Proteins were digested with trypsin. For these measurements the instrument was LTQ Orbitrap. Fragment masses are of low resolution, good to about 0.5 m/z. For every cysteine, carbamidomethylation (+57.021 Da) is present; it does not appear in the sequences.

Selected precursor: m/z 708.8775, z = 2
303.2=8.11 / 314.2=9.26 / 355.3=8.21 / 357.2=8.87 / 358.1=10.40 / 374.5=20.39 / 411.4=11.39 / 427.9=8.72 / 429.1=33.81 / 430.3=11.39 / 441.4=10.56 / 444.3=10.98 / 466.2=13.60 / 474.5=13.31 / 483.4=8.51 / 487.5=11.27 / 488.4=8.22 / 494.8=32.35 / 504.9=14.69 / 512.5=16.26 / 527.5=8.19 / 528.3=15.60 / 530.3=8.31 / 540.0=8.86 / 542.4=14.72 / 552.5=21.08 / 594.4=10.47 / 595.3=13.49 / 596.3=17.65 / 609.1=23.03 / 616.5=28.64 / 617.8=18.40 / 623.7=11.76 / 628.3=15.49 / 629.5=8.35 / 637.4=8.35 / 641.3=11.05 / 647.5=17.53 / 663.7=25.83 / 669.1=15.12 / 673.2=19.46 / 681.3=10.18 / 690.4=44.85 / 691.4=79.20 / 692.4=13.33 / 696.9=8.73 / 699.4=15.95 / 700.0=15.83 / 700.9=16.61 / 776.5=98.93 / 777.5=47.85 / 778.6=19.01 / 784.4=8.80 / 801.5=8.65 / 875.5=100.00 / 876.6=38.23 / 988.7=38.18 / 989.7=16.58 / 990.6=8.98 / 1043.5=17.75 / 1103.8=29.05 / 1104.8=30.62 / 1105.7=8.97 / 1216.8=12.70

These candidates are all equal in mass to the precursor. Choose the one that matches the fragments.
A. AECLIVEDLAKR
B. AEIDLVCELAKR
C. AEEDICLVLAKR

Candidate B, AEIDLVCELAKR. b and y ions matched: 8 for A, 19 for B and 9 for C.

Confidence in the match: 99%
Fragment annotation: 303.2: y2 +KR | 374.5: y3 +A | 487.5: y4 +L | 616.5: y5 +E | 776.5: y6 +C | 875.5: y7 +V | 988.7: y8 +L | 494.8: y8^2 | 1103.8: y9 +D | 552.5: y9^2 | 1216.8: y10 +I | 609.1: y10^2 | 314.2: b3 +AEI | 429.1: b4 +D | 542.4: b5 +L | 641.3: b6 +V | 801.5: b7 +C | 1043.5: b9 +EL | 357.2: y3-NH3 | 411.4: b4-H2O | 700.0: precursor-H2O^2 | 430.3: b4 M+1 | 777.5: y6 M+1 | 876.6: y7 M+1 | 989.7: y8 M+1